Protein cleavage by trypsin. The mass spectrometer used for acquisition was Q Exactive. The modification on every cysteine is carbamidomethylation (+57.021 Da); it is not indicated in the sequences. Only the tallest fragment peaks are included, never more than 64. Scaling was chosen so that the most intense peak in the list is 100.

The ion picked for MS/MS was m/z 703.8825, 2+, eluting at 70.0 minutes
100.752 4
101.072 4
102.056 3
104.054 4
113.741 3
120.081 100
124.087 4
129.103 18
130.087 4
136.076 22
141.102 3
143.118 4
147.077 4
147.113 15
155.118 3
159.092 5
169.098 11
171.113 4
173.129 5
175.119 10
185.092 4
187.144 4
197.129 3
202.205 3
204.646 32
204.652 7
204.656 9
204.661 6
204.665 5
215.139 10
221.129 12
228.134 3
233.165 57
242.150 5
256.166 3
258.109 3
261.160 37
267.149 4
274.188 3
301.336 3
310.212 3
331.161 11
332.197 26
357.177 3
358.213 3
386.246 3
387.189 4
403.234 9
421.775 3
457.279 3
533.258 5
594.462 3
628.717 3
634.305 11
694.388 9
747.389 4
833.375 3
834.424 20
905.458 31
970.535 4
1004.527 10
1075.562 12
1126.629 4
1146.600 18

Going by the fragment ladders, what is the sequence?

The precursor at m/z 703.8825 with charge 2+ has a neutral mass of 1405.750 Da.

y ladder, starting at 19.018 for water plus a proton, read from the C-terminus:
y1 147.113: +128.095 = K
y ion 533.258: +386.145 = an unassigned stretch
y ion 634.305: +101.047 = T
y ion 747.389: +113.084 = L/I
y ion 834.424: +87.035 = S
y ion 905.458: +71.034 = A
y ion 1004.527: +99.069 = V
y ion 1075.562: +71.035 = A
y ion 1146.600: +71.038 = A
From the final y ion to the whole peptide (MH+): 260.16 = perhaps F + L/I (order unknown)

The b series is read from the N-terminus and starts from a proton (1.007):
b2 261.160: +260.153 = perhaps F + L/I (order unknown)
b3 332.197: +71.037 = A
b4 403.234: +71.037 = A

Together the steps give (260.153 Da)AAVASLT(386.145 Da)K, with each open stretch written as its mass. Any L could be I.

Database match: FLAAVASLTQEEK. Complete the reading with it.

- FL: calculated 260.152, observed 260.153
- QEE: calculated 386.144, observed 386.145
Calculated mass 1405.745 Da; observed 1405.750 Da.

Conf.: very strong, 99%
Annotated peaks: Imm-Q 101.072, Imm-E 102.056, Imm-F 120.081, y_1-H2O 129.103, y_1-NH3 130.087, internal AV-CO 143.118, y_1 147.113, internal AV 171.113, internal LT-CO 187.144, internal LT-H2O 197.129, internal LT 215.139, a_2 233.165, internal AAV 242.150, internal LAA 256.166, internal QE 258.109, b_2 261.160, b_3 332.197, y_3-H2O 387.189, b_4 403.234, y_4 533.258, y_5 634.305, y_6 747.389, y_7 834.424, y_8 905.458, y_9 1004.527, y_10 1075.562, y_11 1146.600